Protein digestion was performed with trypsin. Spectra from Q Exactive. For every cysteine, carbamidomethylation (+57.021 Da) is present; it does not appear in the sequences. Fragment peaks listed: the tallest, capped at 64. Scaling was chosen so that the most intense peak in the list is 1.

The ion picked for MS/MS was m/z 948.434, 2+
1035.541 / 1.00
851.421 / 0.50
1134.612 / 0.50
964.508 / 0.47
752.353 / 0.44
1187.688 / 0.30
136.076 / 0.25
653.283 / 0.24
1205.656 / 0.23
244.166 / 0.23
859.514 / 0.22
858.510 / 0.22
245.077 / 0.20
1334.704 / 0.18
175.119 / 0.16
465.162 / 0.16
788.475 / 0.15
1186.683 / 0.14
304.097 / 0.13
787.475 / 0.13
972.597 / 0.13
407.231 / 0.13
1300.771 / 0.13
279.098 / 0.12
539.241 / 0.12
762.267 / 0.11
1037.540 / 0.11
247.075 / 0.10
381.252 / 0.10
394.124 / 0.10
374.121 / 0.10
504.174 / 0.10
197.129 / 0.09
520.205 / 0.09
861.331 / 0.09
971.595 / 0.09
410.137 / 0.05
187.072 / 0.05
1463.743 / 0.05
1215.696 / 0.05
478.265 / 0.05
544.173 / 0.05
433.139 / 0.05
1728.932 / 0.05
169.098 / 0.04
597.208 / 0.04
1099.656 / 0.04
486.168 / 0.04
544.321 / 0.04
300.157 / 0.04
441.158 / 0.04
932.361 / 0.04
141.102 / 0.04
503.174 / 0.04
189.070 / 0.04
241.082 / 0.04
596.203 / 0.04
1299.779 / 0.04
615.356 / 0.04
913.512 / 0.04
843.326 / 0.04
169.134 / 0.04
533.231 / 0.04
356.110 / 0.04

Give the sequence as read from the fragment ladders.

Precursor m/z = 948.434, charge = 2+, neutral mass = 1894.853 Da.

y series, C-terminal residue first, counted from water plus a proton (19.018):
y1 175.119: +156.101 = R
y 539.241: +364.122 = a gap (residues unknown)
y 653.283: +114.042 = N
y 752.353: +99.070 = V
y 851.421: +99.068 = V
y 964.508: +113.087 = L/I
y 1035.541: +71.033 = A
y 1134.612: +99.071 = V
y 1205.656: +71.044 = A
y 1334.704: +129.048 = E
y 1463.743: +129.039 = E
MH+ exceeds the last y ion by 432.12, corresponding to a gap (residues unknown)

b series, N-terminal end first, starting from the mass of a proton (1.007):
b2 189.070: +188.063 = a mass that would fit G + M, or S + T
b3 304.097: +115.027 = D
b4 433.139: +129.042 = E
b 762.267: +329.128 = a gap (residues unknown)
b 861.331: +99.064 = V
b 932.361: +71.030 = A

So far the sequence reads (188.063 Da)DEEEAVALVVN(364.122 Da)R, with masses in place of the unread parts. Any L could be I.

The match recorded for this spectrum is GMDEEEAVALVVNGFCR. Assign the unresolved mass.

188.063 = GM (calculated 188.062)
364.122 = GFC[Carbamidomethyl] (calculated 364.121)
Calculated mass 1894.855 Da; observed 1894.853 Da.

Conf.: 99%
Peak identities: 175.119 -> y1, 189.070 -> b2, 245.077 -> int(DE), 247.075 -> int(MD), 300.157 -> int(EAV), 304.097 -> b3, 356.110 -> int(DEE-H2O), 374.121 -> int(DEE), 433.139 -> b4, 539.241 -> y4, 544.173 -> b5-H2O, 653.283 -> y5, 752.353 -> y6, 762.267 -> b7, 843.326 -> b8-H2O, 851.421 -> y7, 861.331 -> b8, 932.361 -> b9, 964.508 -> y8, 1035.541 -> y9, 1134.612 -> y10, 1205.656 -> y11, 1334.704 -> y12, 1463.743 -> y13